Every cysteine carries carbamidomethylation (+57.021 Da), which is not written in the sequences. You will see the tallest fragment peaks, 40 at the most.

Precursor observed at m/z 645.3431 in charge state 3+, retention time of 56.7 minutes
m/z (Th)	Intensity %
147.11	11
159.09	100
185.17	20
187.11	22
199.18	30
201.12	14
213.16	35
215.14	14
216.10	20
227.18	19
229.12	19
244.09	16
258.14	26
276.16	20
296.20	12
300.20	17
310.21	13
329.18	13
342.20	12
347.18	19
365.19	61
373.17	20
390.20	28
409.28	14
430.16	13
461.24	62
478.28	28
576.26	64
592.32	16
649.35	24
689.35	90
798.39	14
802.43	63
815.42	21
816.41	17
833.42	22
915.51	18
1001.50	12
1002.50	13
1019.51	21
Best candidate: LNHLNGPSWLILDANEK
Reliability: very strong, 99%
Chemical formula: C87H136N24O26 | Calculated mass: 1933.0058 Da | Matched intensity: 82% | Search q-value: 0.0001 | Protein match: Ferredoxin--NADP reductase (MMYC01_205425, A0A175W331) | Organism: Madurella mycetomatis | Observed mass: 1933.007 Da
Identified fragments:
y1: 147.11
imm. W: 159.09
internal LI-CO: 199.18
internal LD-CO: 201.12
internal NE-CO: 216.10
internal LI: 227.18
internal LD: 229.12
internal NE: 244.09
y2-H2O: 258.14
y2: 276.16
internal ILD: 342.20
b3-H2O: 347.18
b3: 365.19
y3-NH3: 373.17
y3: 390.20
internal DANE: 430.16
y4: 461.24
b4: 478.28
y5: 576.26
b5: 592.32
b6: 649.35
y6: 689.35
y7: 802.43
b8-H2O: 815.42
b8: 833.42
y8: 915.51
b9-H2O: 1001.50
b9-H2O M+1: 1002.50
b9: 1019.51

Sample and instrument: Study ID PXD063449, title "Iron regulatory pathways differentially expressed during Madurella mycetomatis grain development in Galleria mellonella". Material from Madurella mycetomatis was analysed. Mycelia grown 7 days in iron-deplete medium, ground in liquid nitrogen, SDS lysis, FASP tryptic digest; 250 ng peptides on Dionex RSLCnano with Q Exactive, 2 h 13 min gradient, Top15 DDA; Proteome Discoverer search. Recorded for this sample: strain: MM55; material: mycelia; treatment: iron limitation; time: 7 days; medium: iron-deplete yeast nitrogen base with glucose and glutamine, pH 6.5; extract: SDS lysate, FASP tryptic digest. The protein sample was treated with trypsin for digestion. The fragmentation method was HCD, and the measurements were made on Q Exactive.